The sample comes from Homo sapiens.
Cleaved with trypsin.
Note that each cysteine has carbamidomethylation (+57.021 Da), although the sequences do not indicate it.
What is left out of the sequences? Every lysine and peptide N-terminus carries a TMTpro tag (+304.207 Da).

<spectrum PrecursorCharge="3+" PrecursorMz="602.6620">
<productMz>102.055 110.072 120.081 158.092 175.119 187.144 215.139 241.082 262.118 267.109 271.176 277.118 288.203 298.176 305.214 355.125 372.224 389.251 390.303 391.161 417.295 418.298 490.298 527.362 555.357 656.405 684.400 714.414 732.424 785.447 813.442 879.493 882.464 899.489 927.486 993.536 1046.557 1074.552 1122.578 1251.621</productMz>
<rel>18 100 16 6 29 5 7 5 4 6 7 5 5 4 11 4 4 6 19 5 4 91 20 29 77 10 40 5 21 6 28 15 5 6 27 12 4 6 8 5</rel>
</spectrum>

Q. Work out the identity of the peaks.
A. 175.12 y1; 288.20 y2; 389.25 y3; 490.30 y4; 732.42 y6; 879.49 y7; 993.54 y8; 1122.58 y9; 1251.62 y10; 418.30 b1; 555.36 b2; 684.40 b3; 813.44 b4; 927.49 b5; 1074.55 b6; 158.09 y1-NH3; 271.18 y2-NH3; 372.22 y3-NH3; 714.41 y6-H2O; 390.30 a1; 527.36 a2; 656.41 a3; 785.45 a4; 899.49 a5; 1046.56 a6; 187.14 IT-CO internal; 215.14 IT internal; 262.12 NF internal; 267.11 HE internal; 277.12 FE internal; 391.16 ENF internal; 102.06 E immonium; 110.07 H immonium; 120.08 F immonium; 305.21 whole tag

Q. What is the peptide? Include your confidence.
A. LHEENFEITTLR [99%]

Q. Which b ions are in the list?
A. b1, b2, b3, b4, b5 and b6.

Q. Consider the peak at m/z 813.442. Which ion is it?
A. The annotation at m/z 813.442 is b4, which stands for the first 4 residues (LHEE), charge 1+.

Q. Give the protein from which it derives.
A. CCA tRNA nucleotidyltransferase 1, mitochondrial (TRNT1, Q96Q11), residues 115 to 126.

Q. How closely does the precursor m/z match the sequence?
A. Calculated m/z 602.6621 implies an error of -0.1 ppm.